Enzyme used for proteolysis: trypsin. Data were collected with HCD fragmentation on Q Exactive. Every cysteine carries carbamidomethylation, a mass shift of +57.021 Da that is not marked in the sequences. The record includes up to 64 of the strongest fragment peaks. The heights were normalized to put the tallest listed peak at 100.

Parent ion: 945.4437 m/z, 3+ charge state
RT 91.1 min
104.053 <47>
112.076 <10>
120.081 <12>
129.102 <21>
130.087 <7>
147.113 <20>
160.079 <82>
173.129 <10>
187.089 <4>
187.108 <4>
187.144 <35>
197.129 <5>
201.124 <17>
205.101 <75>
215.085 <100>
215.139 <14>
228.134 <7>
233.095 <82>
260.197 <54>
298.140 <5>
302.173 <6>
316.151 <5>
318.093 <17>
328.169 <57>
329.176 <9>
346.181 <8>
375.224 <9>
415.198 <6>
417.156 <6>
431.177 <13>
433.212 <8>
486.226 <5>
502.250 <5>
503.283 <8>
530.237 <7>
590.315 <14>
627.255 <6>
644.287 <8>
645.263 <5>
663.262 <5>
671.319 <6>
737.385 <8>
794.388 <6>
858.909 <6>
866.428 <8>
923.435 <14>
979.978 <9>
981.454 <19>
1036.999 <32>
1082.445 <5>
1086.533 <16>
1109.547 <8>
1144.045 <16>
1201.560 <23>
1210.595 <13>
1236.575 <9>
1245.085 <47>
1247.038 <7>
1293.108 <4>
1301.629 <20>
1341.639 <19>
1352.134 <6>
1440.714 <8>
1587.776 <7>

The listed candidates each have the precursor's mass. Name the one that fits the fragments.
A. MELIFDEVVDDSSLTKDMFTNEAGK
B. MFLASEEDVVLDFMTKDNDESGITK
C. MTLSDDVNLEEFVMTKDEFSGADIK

Choice C (MTLSDDVNLEEFVMTKDEFSGADIK). Match counts for b and y ions: 2 for A, 2 for B and 29 for C.

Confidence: very high
Labelled peaks: 104.05 [imm M]; 120.08 [imm F]; 129.10 [y(1)-H2O]; 130.09 [y(1)-NH3]; 147.11 [y(1)]; 173.13 [int. LS-CO]; 187.14 [int. TL-CO]; 197.13 [int. TL-H2O]; 201.12 [int. LS]; 205.10 [a(2)]; 215.09 [b(2)-H2O]; 215.14 [int. TL]; 228.13 [int. NL]; 233.10 [b(2)]; 260.20 [y(2)]; 298.14 [int. LSD-H2O]; 302.17 [int. TLS]; 316.15 [int. LSD]; 318.09 [int. SDD]; 328.17 [b(3)-H2O]; 346.18 [b(3)]; 375.22 [y(3)]; 415.20 [b(4)-H2O]; 431.18 [int. LSDD]; 433.21 [b(4)]; 503.28 [y(5)]; 590.32 [y(6)]; 663.26 [b(6)]; 671.32 [y(12)²⁺]; 737.39 [y(7)]; 794.39 [y(14)²⁺]; 858.91 [y(15)²⁺]; 866.43 [y(8)]; 923.44 [y(16)²⁺]; 979.98 [y(17)²⁺]; 981.45 [y(9)]; 1037.00 [y(18)²⁺]; 1086.53 [y(19)²⁺]; 1109.55 [y(10)]; 1144.05 [y(20)²⁺]; 1201.56 [y(21)²⁺]; 1210.60 [y(11)]; 1245.09 [y(22)²⁺]; 1293.11 [y(23)-NH3²⁺]; 1301.63 [y(23)²⁺]; 1341.64 [y(12)]; 1352.13 [y(24)²⁺]; 1440.71 [y(13)]; 1587.78 [y(14)]